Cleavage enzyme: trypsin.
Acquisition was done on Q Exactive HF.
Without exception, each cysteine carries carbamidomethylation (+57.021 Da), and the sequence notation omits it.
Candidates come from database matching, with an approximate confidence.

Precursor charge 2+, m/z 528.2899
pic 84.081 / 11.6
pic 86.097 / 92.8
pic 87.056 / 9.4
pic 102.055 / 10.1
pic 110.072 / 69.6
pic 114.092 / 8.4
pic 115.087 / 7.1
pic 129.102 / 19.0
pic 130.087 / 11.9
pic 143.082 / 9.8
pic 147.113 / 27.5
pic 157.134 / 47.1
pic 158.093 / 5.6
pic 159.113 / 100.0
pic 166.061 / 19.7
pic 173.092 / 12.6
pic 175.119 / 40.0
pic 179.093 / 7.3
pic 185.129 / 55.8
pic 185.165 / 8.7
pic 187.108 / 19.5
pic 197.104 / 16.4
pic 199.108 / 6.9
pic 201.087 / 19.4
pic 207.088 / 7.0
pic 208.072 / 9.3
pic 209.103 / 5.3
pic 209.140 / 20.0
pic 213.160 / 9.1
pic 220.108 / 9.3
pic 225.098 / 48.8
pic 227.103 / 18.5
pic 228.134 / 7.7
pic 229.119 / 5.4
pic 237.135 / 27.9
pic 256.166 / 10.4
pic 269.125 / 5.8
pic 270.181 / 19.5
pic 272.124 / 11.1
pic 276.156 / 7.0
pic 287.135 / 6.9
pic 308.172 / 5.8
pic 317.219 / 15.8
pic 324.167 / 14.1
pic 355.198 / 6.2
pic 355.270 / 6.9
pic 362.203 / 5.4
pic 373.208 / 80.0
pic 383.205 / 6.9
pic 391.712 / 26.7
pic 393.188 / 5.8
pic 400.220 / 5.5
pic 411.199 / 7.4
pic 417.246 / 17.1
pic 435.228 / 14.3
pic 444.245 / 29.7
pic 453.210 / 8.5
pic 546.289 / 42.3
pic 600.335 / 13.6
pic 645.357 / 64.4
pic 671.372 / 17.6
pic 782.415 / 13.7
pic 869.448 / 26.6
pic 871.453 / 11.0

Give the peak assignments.
y1 +K = 147.113, y2 +E = 276.156, y3 +P = 373.208, y4 +A = 444.245, y6 +GV = 600.335, y7 +A = 671.372, y9 +AE = 871.453, b2 +LA = 185.129, b3 +A = 256.166, y1-H2O = 129.102, y1-NH3 = 130.087, y3-H2O = 355.198, a2 = 157.134, internal AGV = 228.134, internal AAE = 272.124, imm K-NH3 = 84.081, imm L/I = 86.097, imm E = 102.055

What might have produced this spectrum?
LAAEAGVAPEK
P(correct): 0.99

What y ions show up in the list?
y1, y2, y3, y4, y6, y7 and y9.

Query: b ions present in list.
b2 and b3.